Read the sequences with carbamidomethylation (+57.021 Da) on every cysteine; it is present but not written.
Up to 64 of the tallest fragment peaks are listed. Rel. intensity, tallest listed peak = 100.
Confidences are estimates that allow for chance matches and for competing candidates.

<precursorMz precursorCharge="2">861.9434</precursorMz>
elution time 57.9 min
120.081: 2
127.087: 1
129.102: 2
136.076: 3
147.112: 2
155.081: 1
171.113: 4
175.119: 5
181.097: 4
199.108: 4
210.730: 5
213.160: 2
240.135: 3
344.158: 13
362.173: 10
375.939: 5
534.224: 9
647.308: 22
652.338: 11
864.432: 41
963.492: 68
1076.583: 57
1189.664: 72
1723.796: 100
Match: GDPTYLIVTADSTIEK (0.90)
Formula: C76H123N17O28
Matched intensity: 70%
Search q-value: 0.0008
From protein: Cytochrome b6-f complex iron-sulfur subunit, chloroplastic (petC, P49728)
Protein positions: 112-127
Peak assignments:
m/z 129.10: y1-H2O
m/z 136.08: Y immonium
m/z 147.11: y1
m/z 171.11: int. PT-CO
m/z 181.10: int. PT-H2O
m/z 199.11: int. PT
m/z 213.16: int. IV
m/z 344.16: int. PTY-H2O
m/z 362.17: int. PTY
m/z 534.22: b5
m/z 647.31: b6
m/z 864.43: y8
m/z 963.49: y9
m/z 1076.58: y10
m/z 1189.66: y11

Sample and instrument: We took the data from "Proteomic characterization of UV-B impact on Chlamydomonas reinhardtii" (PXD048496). Source species: Chlamydomonas reinhardtii. Sample conditions: material: cells, membrane-enriched pellet; treatment: UV-B; time: 16 h; medium: High Salt Medium. Digestion was done with trypsin. For these measurements the instrument was Q Exactive HF.